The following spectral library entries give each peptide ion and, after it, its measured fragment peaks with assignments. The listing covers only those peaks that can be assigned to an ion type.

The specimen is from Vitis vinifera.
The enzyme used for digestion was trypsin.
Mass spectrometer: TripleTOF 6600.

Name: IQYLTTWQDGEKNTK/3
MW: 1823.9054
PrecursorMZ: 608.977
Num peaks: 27
101.07 11 Imm-Q
129.11 13 y1-18
136.07 18 Imm-Y
147.11 5 y1
214.15 4 a2
215.14 4 LT internal
225.13 16 b2-17
242.15 59 b2
249.16 23 YL-28 internal
277.16 14 YL internal
362.20 12 y3
405.21 16 b3
490.30 7 y4
603.79 15 y10^2
654.31 22 y11^2
676.36 20 y6
710.85 14 y12^2
791.38 20 y7
792.39 100 y13^2
847.91 19 y14-17^2
856.42 6 y14^2
856.92 12 y14^2 13C
902.43 12 y8-17
919.45 16 y8
1105.53 20 y9
1206.58 10 b10
1307.63 12 y11
ID confidence: 0.99

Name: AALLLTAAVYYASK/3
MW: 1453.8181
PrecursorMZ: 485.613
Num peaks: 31
115.09 42 a2
130.09 3 y1-17
136.08 30 Imm-Y
143.08 28 b2
147.11 14 y1
199.18 20 LL-28 internal
227.17 9 LL internal
228.17 3 a3
234.14 39 y2
242.15 3 AAV internal
256.16 30 b3
263.14 3 VY internal
299.14 9 YY-28 internal
305.19 15 y3
327.14 9 YY internal
365.69 6 y6^2
369.25 23 b4
468.24 35 y4
482.32 13 b5
565.36 16 b6-18
583.38 9 b6
631.31 100 y5
632.31 12 y5 13C
632.33 24 y5 13C
636.41 12 b7-18
654.42 12 b7
725.47 6 b8
730.38 49 y6
801.41 24 y7
872.44 35 y8
973.49 14 y9
ID confidence: 0.99

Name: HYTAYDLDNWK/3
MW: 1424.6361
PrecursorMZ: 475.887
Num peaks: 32
110.07 13 Imm-H
136.08 100 Imm-Y
137.08 4 Imm-Y 13C
147.11 3 y1
159.09 13 Imm-W
201.12 14 DL-28 internal
229.12 4 DL internal
273.12 3 y4-17^2
273.14 11 a2
279.10 13 YD internal
301.13 24 b2
333.19 12 y2
338.18 8 y5^2
343.17 2 LDN internal
384.17 2 b3-18
402.18 10 b3
430.20 4 y3-17
445.22 2 a4
447.24 24 y3
448.23 3 y3 13C
455.20 16 b4-18
473.22 68 b4
544.27 2 y4-18
545.25 7 y4-17
562.26 54 y4
608.29 7 a5
618.27 3 b5-18
636.28 18 b5
675.35 29 y5
751.30 31 b6
772.36 4 y6-18
790.38 38 y6
ID confidence: 0.99

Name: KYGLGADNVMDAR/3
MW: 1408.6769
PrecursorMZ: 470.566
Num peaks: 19
104.05 15 Imm-M
246.16 78 y2
301.11 6 ADN internal
344.16 6 y3-17
361.18 73 y3
410.20 6 b8^2
434.28 6 a4
462.27 6 b4
474.71 6 y9^2
492.23 100 y4
519.28 9 b5
591.29 9 y5
705.36 25 b7
802.38 6 b8-17
803.33 6 y7-17
819.40 51 b8
820.38 11 y7
820.39 9 b8 13C
918.47 13 b9
ID confidence: 0.99